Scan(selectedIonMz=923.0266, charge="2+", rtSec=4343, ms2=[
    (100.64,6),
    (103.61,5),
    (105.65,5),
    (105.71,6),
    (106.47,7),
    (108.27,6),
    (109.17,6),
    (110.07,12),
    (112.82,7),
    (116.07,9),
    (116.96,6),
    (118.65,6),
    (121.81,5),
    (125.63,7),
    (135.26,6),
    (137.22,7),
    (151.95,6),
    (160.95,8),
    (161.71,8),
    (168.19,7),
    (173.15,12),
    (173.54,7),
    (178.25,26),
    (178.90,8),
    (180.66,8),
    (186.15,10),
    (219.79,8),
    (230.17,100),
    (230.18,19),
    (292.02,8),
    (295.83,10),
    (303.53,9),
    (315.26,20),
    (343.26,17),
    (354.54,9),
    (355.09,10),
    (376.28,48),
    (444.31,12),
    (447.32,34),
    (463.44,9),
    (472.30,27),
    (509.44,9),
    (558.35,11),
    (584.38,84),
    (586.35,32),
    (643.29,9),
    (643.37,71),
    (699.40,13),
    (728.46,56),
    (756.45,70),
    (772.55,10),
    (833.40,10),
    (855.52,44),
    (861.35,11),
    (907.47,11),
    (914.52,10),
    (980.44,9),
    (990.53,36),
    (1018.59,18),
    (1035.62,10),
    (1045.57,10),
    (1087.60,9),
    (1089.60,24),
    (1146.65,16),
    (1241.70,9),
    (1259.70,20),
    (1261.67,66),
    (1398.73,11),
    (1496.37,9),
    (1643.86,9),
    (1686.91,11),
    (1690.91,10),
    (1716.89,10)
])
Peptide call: [TMT6plex]-LENGIVYQDHAK[TMT6plex]
Confidence in the match: 99%
Mods: a TMT 6/10/11-plex tag on the N-terminus and a TMT 6/10/11-plex tag on K12 | Mass error: +10.2 ppm | Intensity explained: 67% | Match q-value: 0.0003 | Protein: 4Fe-4S ferredoxin iron-sulfur binding domain protein (Dhaf_3470, B8FQ27) | Organism: Desulfitobacterium hafniense
Peak assignments: 110.07 (immonium H), 230.17 (tag ion), 315.26 (a_1+), 343.26 (b_1+), 376.28 (y_1+), 444.31 (a_2+), 447.32 (y_2+), 472.30 (b_2+), 558.35 (a_3+), 584.38 (y_3+), 586.35 (b_3+), 643.37 (b_4+), 699.40 (y_4+), 728.46 (a_5+), 756.45 (b_5+), 855.52 (b_6+), 914.52 (precursor-NH3++), 990.53 (y_6+), 1018.59 (b_7+), 1089.60 (y_7+), 1146.65 (b_8+), 1241.70 (y_9-H2O+), 1259.70 (y_9+), 1261.67 (b_9+), 1398.73 (b_10+)

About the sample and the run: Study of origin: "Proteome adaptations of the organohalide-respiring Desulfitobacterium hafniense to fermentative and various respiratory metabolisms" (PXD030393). Source organism: Desulfitobacterium hafniense DCB-2. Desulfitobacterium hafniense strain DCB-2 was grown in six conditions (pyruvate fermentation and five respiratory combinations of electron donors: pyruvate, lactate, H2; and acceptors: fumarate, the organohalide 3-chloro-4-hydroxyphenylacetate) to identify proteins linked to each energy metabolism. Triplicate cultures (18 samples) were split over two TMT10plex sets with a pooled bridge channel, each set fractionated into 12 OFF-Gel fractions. The protein sample was treated with trypsin for digestion. Spectra from Orbitrap Fusion Lumos, fragmentation method HCD.